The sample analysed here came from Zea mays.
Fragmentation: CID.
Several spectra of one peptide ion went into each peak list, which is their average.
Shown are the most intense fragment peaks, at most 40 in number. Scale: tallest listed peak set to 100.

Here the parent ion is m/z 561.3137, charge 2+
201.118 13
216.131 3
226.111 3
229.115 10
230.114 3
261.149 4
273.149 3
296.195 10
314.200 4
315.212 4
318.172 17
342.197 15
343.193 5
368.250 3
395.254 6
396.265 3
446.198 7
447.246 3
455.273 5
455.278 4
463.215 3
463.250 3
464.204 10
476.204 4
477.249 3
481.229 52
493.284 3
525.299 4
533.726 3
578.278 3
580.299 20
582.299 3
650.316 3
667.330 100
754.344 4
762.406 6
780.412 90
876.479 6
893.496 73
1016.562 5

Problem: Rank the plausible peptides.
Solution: DILLSVYGNK (99%)

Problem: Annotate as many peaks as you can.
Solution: 667.33 y6; 780.41 y7; 893.50 y8; 481.23 y4; 580.30 y5; 318.17 y3; 342.20 b3; 201.12 a2; 464.20 y4-17; 229.12 b2; 762.41 y7-18; 876.48 y8-17; 261.15 y2; 455.28 b4; 314.20 a3; 463.25 int(LSVY); 447.25 y8(2+); 463.22 y4-18